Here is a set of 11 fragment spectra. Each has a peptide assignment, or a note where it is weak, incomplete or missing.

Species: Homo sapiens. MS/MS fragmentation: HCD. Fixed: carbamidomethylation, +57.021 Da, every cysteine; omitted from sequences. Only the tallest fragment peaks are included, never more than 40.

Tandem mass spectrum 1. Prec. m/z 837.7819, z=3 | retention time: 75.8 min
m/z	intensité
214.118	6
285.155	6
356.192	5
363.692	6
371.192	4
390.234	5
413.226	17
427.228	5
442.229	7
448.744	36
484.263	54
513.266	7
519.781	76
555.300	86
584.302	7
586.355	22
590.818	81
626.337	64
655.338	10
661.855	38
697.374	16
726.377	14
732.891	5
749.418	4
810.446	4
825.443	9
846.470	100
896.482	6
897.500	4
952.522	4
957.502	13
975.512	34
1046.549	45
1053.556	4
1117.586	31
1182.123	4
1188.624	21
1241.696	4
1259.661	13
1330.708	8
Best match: [Acetyl]-RVHEGAAAAAAAAAAAAAAAAAGLGLGPGL
Match confidence: weak
Peak identities:
1182.123 b29-NH3²⁺

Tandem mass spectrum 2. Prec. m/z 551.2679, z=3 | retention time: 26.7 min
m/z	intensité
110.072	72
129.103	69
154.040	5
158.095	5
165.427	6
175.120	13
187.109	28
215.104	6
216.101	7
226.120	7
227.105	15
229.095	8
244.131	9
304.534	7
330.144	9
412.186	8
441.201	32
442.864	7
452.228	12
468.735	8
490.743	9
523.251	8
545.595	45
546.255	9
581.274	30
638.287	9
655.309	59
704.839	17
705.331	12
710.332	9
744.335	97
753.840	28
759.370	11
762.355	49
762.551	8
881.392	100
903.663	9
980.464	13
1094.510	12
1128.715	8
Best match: KDVTNNVHYENYR
Match confidence: very strong
Peak identities:
881.392 y6
744.335 y5
110.072 imm. H
655.309 y10²⁺
762.355 y12²⁺
545.595 prec-NH3³⁺
441.201 y6²⁺
581.274 y4
753.840 y12-NH3²⁺
187.109 DV-CO internal
704.839 y11²⁺
227.105 b2-NH3
175.120 y1
980.464 y7
1094.510 y8
452.228 y3
330.144 TNN internal
244.131 b2
229.095 NN internal
216.101 TN internal
226.120 b2-H2O
215.104 DV internal
158.095 y1-NH3

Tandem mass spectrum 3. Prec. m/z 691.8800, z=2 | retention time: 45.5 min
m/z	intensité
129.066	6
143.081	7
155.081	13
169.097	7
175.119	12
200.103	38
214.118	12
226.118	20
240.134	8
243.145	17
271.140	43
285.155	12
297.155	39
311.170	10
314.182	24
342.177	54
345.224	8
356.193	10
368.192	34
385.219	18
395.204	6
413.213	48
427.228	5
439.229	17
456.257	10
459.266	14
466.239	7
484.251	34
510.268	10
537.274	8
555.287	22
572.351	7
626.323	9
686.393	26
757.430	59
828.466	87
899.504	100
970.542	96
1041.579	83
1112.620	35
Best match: AGAAAAAAAANLNAVR
Match confidence: very strong
Peak identities:
899.504 y9
970.542 y10
828.466 y8
1041.579 y11
757.430 y7
342.177 b5
413.213 b6
271.140 b4
200.103 b3
1112.620 y12
484.251 b7
686.393 y6
314.182 a5
555.287 b8
385.219 a6
243.145 a4
459.266 y4
214.118 AAA internal
285.155 NAV internal
175.119 y1
456.257 a7
626.323 b9
537.274 b8-H2O
345.224 y3
143.081 AA internal
466.239 b7-H2O
572.351 y5
395.204 b6-H2O
129.066 b2

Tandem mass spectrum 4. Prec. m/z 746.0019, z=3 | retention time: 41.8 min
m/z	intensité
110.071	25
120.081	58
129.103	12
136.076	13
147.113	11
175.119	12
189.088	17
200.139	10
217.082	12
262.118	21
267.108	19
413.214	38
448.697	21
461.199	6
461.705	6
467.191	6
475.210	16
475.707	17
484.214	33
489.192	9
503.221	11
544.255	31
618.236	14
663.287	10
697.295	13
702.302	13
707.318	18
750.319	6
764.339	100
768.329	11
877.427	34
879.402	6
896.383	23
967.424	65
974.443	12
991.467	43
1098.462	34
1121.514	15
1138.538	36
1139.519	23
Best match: SEQQHSAQAMFNLGYMHEK
Match confidence: very strong
Peak identities:
764.339 y6
967.424 b9
120.081 imm. F
991.467 y8
413.214 y3
1138.538 y9
877.427 y7
1098.462 b10
484.214 b9²⁺
544.255 y4
110.071 imm. H
896.383 b8
448.697 b8²⁺
262.118 FN internal
267.108 HE internal
707.318 y5
475.707 b9-NH3²⁺
189.088 a2
475.210 b9-H2O²⁺
1121.514 y9-NH3
697.295 b6
136.076 imm. Y
974.443 y8-NH3
129.103 y1-H2O
217.082 b2
768.329 b7
147.113 y1
489.192 GYMH internal
750.319 b7-H2O

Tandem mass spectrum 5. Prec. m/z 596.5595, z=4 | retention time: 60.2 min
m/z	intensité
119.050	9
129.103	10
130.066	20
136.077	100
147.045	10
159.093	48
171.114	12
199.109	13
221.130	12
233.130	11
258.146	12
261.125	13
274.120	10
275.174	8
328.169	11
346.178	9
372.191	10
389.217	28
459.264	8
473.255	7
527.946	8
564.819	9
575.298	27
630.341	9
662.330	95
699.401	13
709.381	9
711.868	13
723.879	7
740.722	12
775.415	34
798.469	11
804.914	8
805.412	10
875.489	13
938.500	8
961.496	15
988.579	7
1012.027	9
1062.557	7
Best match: KLVEGQ[Deamidated]EKLHQMWLSWNQK
Match confidence: weak
Runners-up: KLVEGQEKLHQ[Deamidated]MWLSWNQK (weak)
Positional isomers that this scan does not fully resolve.
Peak identities (top candidate):
662.330 y5
159.093 imm. W
775.415 y6
389.217 y3
575.298 y4
961.496 y7
258.146 y2-NH3
274.120 SW internal
129.103 y1-H2O
805.412 b13²⁺+i
372.191 y3-NH3
804.914 b13²⁺
275.174 y2

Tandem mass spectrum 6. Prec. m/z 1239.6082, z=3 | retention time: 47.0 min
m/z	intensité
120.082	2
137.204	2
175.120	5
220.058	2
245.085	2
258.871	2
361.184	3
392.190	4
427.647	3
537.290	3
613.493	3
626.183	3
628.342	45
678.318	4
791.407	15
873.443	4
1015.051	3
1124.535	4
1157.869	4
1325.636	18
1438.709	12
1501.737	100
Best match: [Acetyl]-NSIMKCDVDIRKDLYANTVLSGGTTMYPGIADR
Match confidence: weak
Peak identities:
628.342 y6
1325.636 y13
791.407 y7
1438.709 y14
175.120 y1
1124.535 y10
361.184 y3

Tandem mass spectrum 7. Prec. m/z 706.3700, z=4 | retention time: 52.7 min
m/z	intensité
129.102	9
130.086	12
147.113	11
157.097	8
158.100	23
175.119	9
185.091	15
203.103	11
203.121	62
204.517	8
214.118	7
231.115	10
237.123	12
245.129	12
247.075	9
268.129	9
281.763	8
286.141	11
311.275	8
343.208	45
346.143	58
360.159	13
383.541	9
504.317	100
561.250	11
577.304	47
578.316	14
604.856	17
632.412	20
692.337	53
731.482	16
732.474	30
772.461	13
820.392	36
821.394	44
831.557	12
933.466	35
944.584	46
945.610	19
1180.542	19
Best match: [Carbamyl]-IHFIHQPWYFTTTYNVVKPFLK
Match confidence: strong
Peak identities:
504.317 y4
944.584 y8
632.412 y5
604.856 y10²⁺
731.482 y6
130.086 y1-NH3
147.113 y1
129.102 a1
157.097 b1

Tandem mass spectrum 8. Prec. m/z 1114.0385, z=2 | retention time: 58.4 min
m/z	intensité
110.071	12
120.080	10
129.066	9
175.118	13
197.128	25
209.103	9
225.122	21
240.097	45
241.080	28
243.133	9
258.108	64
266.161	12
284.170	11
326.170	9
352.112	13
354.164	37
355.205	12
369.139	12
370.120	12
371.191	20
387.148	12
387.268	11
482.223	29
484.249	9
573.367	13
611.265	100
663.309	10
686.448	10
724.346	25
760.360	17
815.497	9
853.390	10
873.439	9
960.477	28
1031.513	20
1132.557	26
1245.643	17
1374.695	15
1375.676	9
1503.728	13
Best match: [Gln->pyro-Glu]-QLEQELEELTASLFEEAHK
Match confidence: very strong
Peak identities:
611.265 b5
258.108 EQ internal
240.097 EQ-H2O internal
354.164 b3
482.223 b4
960.477 y8
1132.557 y10
724.346 b6
197.128 a2
225.122 b2
1031.513 y9
371.191 LEQ internal
760.360 y6
1245.643 y11
1374.695 y12
1503.728 y13
369.139 EQE-H2O internal
110.071 imm. H
355.205 y3
387.148 EQE internal
266.161 y2-H2O
284.170 y2
120.080 imm. F
853.390 b7
873.439 y7
326.170 a3
243.133 LE internal
209.103 AH internal
484.249 y4

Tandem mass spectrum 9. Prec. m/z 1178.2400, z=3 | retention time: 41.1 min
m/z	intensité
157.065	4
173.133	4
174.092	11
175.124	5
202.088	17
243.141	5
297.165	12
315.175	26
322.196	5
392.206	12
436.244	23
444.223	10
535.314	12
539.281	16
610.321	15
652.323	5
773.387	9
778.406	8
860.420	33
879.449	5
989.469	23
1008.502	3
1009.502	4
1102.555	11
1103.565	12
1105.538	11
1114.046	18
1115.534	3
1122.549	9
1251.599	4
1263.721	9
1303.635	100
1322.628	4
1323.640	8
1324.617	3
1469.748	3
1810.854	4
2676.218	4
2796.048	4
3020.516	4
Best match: [Carbamyl]-DAEKYKAEDEVQREKIAAKNALESYAFNMK
Match confidence: weak
Peak identities: none made

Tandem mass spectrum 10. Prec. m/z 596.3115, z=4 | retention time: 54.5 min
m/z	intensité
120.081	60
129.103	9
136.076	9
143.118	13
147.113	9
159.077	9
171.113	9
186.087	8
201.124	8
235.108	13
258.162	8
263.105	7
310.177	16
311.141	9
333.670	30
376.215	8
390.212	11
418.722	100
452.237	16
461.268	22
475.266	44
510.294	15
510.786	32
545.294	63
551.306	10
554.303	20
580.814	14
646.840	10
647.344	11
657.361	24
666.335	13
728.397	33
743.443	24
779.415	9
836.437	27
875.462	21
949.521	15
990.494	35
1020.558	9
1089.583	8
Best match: RGTHVDLGLASANVDFAFSLYK picked at isotope +1
Match confidence: strong
Peak identities:
418.722 b8²⁺
120.081 imm. F
475.266 b9²⁺
990.494 y8
728.397 y6
510.786 b10²⁺
333.670 b6²⁺
836.437 b8
657.361 y5
875.462 y7
554.303 b11²⁺
452.237 b4
310.177 y2
510.294 y4
949.521 b9
580.814 b12-H2O²⁺
666.335 b6
235.108 FS internal
143.118 LG-CO internal
390.212 b7²⁺
647.344 b13²⁺+i
646.840 b13²⁺
551.306 b5
1020.558 b10
136.076 imm. Y
171.113 LG internal
147.113 y1
129.103 y1-H2O
159.077 GT internal
779.415 b7
201.124 SL internal
186.087 AN internal
1089.583 b11-H2O
263.105 DF internal

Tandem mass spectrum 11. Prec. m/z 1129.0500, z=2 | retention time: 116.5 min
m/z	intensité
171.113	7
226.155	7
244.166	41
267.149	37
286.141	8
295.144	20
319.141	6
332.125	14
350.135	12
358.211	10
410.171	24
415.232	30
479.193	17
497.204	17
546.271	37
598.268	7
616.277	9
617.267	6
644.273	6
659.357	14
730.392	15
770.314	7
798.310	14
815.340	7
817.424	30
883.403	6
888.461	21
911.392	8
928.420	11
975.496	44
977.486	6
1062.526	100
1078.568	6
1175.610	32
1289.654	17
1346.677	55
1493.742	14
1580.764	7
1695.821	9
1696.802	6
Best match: [Gln->pyro-Glu]-QRFFDSFGNLSSASAIMGNPK
Match confidence: strong
Peak identities:
1062.526 y11
1346.677 y14
975.496 y10
244.166 y2
546.271 y5
267.149 FF-CO internal
1175.610 y12
817.424 y8
415.232 y4
410.171 FFD internal
888.461 y9
295.144 FF internal
1289.654 y13
497.204 FFDS internal
730.392 y7
659.357 y6
332.125 FDS-H2O internal
1493.742 y15
350.135 FDS internal
358.211 y3
1580.764 y16
226.155 y2-H2O
319.141 FGN internal